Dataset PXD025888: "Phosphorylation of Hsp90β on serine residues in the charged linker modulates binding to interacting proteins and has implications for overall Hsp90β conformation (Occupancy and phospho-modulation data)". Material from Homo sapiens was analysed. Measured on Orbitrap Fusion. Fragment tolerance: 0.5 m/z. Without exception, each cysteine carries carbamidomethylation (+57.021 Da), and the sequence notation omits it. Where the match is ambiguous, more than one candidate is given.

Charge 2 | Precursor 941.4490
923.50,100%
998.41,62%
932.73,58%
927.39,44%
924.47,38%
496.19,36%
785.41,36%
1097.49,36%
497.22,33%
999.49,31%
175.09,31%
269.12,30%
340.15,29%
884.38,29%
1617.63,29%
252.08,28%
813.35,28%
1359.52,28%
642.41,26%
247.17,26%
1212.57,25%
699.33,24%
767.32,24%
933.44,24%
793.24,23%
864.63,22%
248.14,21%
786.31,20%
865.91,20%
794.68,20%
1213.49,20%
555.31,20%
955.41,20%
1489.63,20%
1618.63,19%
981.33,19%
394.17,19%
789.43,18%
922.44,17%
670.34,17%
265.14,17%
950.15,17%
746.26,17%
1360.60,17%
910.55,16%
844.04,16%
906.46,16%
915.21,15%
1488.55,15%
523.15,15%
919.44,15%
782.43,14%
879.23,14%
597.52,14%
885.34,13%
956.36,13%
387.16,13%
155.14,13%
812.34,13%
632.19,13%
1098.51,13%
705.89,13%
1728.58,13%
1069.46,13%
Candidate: K(+8)QEEFDVANNGSSQANK(+8) (0.99)
Modifications: a heavy SILAC label on K1 and a heavy SILAC label on K17 | Precursor mass error: -0.0 ppm | Matched intensity: 56% | Protein: Tripeptidyl-peptidase 2 (TPP2, P29144) | Position in protein: 152-168 | Species: Homo sapiens | Neutral mass: 1880.883 Da | Residues whose order the peaks leave open: K1-Q2, G11-S12, S13-Q14
Marked peaks: 155.14 [y1]; 247.17 [b2-H2O]; 252.08 [y2-NH3]; 265.14 [b2]; 269.12 [y2]; 340.15 [y3]; 394.17 [b3]; 523.15 [b4]; 555.31 [y5]; 642.41 [y6 or a5]; 670.34 [b5]; 699.33 [y7]; 767.32 [b6-H2O]; 785.41 [b6]; 786.31 [b6 iso1]; 813.35 [y8]; 884.38 [b7]; 885.34 [b7 iso1]; 927.39 [y9]; 932.73 [parent-H2O^2]; 955.41 [b8]; 956.36 [b8 iso1]; 998.41 [y10]; 999.49 [y10 iso1]; 1069.46 [b9]; 1097.49 [y11]; 1098.51 [y11 iso1]; 1212.57 [y12]; 1213.49 [y12 iso1]; 1359.52 [y13]; 1360.60 [y13 iso1]; 1488.55 [y14]; 1617.63 [y15]; 1618.63 [y15 iso1]